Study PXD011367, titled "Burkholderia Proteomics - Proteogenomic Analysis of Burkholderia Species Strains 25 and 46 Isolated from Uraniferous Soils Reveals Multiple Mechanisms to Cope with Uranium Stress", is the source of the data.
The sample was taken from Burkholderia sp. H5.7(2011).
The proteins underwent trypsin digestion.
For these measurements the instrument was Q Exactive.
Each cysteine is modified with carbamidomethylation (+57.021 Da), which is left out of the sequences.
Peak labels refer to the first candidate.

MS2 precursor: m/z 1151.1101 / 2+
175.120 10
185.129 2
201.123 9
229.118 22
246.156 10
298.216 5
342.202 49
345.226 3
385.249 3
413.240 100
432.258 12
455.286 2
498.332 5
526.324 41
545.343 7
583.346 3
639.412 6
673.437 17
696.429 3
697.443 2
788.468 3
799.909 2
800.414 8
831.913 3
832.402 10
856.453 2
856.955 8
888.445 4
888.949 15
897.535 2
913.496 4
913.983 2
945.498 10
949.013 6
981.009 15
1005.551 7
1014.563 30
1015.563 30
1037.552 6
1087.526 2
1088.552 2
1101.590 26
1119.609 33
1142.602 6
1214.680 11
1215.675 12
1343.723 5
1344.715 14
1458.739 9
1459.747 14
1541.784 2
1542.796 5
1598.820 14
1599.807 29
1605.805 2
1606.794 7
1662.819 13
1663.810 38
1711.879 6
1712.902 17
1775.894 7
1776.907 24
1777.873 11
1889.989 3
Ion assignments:
- y1 +R, 175.120
- y2 +A, 246.156
- y3 +V, 345.226
- y4 +S, 432.258
- y5 +L, 545.343
- y6 +K, 673.437
- y7 +D, 788.468
- y9 +PE, 1014.563
- y10 +S, 1101.590
- y11 +L, 1214.680
- y12 +E, 1343.723
- y13 +D, 1458.739
- y14 +M[+15.9949], 1605.805
- y15 +G, 1662.819
- y15^2, 831.913
- y16 +L, 1775.894
- y16^2, 888.445
- b2 +DI, 229.118
- b3 +I, 342.202
- b4 +A, 413.240
- b5 +I, 526.324
- b6 +L, 639.412
- b7 +G, 696.429
- b10 +M[+15.9949]DE, 1087.526
- y14-CH4SO, 1541.784
- y15-CH4SO^2, 799.909
- y16-CH4SO^2, 856.453
- a2, 201.123
- a4, 385.249
- a5, 498.332
- precursor-NH3^2, 1142.602
- int IA, 185.129
- int IIA, 298.216
- y9 M+1, 1015.563
- y11 M+1, 1215.675
- y13 M+1, 1459.747
Putative peptide: DIIAILGM[+15.9949]DELSPEDKLSVAR [high]
Modifications: oxidation on M8; Chemical formula: C99H169N25O35S; Precursor mass error: +5.3 ppm; Bond coverage: 18 of 20; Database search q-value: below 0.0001; Stretches of unproven order: D1-I2, P13-E14